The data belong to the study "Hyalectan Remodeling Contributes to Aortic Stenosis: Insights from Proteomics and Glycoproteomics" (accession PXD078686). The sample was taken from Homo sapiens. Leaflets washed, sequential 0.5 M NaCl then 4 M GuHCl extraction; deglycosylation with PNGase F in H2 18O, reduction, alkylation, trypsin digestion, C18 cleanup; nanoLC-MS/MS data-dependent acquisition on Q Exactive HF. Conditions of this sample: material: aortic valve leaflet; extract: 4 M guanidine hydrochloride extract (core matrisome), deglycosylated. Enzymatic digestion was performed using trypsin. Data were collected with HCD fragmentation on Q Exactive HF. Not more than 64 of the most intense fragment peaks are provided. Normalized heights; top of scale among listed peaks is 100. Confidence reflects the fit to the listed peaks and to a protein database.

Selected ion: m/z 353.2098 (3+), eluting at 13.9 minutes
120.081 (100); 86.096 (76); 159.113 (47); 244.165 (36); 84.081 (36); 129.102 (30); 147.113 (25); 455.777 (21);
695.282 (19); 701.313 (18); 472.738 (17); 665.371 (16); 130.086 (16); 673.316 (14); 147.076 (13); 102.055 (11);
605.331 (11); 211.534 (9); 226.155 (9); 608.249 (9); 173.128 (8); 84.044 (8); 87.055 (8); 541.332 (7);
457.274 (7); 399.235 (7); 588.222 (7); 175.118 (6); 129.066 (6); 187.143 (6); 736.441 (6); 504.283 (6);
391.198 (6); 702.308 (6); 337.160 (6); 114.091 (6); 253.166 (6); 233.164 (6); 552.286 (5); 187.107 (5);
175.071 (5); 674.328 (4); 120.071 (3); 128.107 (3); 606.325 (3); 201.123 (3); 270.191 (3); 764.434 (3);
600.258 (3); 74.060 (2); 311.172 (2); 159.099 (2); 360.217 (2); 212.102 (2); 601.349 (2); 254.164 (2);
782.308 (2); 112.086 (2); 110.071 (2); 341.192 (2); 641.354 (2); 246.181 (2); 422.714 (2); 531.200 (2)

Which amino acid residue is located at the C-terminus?
K, that is, lysine.

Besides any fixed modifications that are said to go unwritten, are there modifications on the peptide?
No reportable modification.

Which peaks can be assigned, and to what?
147.113 y1 | 74.060 y1++ | 246.181 y2 | 457.274 y4 | 641.354 y6 | 399.235 y7++ | 455.777 y8++ | 601.349 b5 | 129.102 y1-H2O | 130.086 y1-NH3 | 341.192 b6-NH3++ | 233.164 a2 | 311.172 internal PNV | 84.081 imm. K-NH3 | 86.096 imm. L/I | 87.055 imm. N | 112.086 imm. R-NH3 | 120.081 imm. F

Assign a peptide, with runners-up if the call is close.
FLRPSPNVK
Confidence in the match: 0.99

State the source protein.
Target of Nesh-SH3 (ABI3BP, Q7Z7G0), residues 47 to 55.

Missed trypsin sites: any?
No.

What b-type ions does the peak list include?
b5.

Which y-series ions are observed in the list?
y1, y2, y4, y6, y7 and y8.